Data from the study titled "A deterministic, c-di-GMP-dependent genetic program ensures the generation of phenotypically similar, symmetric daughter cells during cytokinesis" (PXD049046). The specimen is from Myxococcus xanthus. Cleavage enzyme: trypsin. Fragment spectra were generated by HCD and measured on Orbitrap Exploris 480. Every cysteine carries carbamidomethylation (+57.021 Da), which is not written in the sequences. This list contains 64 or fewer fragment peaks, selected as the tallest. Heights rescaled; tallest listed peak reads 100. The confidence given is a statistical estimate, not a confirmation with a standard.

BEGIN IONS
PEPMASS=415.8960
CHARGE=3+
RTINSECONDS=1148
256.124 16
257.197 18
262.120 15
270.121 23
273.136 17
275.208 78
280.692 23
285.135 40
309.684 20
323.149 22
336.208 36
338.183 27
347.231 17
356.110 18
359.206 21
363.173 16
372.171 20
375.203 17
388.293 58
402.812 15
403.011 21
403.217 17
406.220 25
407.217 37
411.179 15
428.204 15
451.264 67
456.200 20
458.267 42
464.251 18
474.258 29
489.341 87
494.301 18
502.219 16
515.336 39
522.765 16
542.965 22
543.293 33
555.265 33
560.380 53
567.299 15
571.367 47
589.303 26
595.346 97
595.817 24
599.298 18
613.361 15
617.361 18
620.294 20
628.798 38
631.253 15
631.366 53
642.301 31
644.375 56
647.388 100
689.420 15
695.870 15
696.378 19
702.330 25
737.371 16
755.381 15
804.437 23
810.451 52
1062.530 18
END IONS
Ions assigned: 338.183 = y2, 451.264 = y3, 647.388 = y5, 810.451 = y6, 474.258 = y7^2, 599.298 = b5
Likeliest peptide: LNAHYPVLYR (99%)
Modified residues: none; Chemical formula: C59H88N16O14; Calculated monoisotopic mass: 1244.6666 Da; Mass error: -0.3 ppm; Cleavages seen: 5 of 9; From protein: Glycine dehydrogenase (decarboxylating) (gcvP, A0A7Y4MRW8); Neutral mass: 1244.666 Da
Likely interfering peptide: MGNFHVSIKEEDEATLKK/5 at m/z 416.01, with 275.208 = y2, 388.293 = y3, 489.341 = y4, 560.380 = y5, 689.420 = y6, 1062.530 = y9